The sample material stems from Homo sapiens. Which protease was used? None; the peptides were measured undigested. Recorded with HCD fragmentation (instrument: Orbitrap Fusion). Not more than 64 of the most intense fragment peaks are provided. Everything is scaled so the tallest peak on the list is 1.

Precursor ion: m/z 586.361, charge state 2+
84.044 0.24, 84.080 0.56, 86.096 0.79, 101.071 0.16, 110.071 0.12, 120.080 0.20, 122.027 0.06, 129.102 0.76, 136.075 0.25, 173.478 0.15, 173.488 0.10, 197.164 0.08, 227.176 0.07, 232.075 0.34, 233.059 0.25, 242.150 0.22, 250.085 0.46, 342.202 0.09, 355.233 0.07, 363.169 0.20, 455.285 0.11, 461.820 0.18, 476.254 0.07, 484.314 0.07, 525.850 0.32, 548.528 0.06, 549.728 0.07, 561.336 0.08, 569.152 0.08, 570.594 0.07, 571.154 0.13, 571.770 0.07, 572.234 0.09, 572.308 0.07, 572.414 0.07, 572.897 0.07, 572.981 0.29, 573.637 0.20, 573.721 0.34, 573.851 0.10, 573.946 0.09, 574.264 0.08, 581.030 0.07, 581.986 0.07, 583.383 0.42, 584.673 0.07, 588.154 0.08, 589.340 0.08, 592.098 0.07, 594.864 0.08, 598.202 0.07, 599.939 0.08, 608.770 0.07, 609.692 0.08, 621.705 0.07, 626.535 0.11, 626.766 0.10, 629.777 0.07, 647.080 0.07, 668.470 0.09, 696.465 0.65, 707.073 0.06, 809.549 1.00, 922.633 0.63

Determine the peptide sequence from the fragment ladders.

The precursor is at m/z 586.361, its charge is 2+, and its neutral mass is 1170.707 Da.

Take water plus a proton (19.018) as the start and read the y series from the C-terminus:
y1 122.027: +103.009 = C
y2 250.085: +128.058 = Q
y3 363.169: +113.084 = L/I
y4 476.254: +113.085 = L/I
y5 589.340: +113.086 = L/I
End of the y ladder to MH+: 582.37 = a gap that this step does not resolve

Here is the b series, read from the N-terminus and starting from a proton (1.007):
b? 484.314: +483.307 = a gap that this step does not resolve
b? 583.383: +99.069 = V
b? 696.465: +113.082 = L/I
b? 809.549: +113.084 = L/I
b? 922.633: +113.084 = L/I
Spacing between the final b ion and MH+ minus water: 231.07 = a gap consistent with C + Q

Reading, N- to C-terminus: <gap 483.307>VLLLQC (unresolved stretches are given as masses). Each L may be isoleucine.

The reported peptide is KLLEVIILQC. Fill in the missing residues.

483.307 Da is KLLE, whose residues add up to 483.306.
Peptide mass: 1170.705 Da (calculated).

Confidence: confident
Fragment matches: 84.044 = E-H2O immonium; 84.080 = K-NH3 immonium; 86.096 = L/I immonium; 101.071 = Q immonium; 122.027 = y_1; 227.176 = int LL; 232.075 = y_2-H2O; 233.059 = y_2-NH3; 242.150 = int LQ; 250.085 = y_2; 342.202 = int LEV; 355.233 = int ILQ; 363.169 = y_3; 455.285 = int LLEV; 461.820 = b_8^2; 476.254 = y_4; 484.314 = b_4; 525.850 = b_9^2; 572.308 = y_5-NH3; 583.383 = b_5; 589.340 = y_5; 668.470 = a_6; 696.465 = b_6; 809.549 = b_7; 922.633 = b_8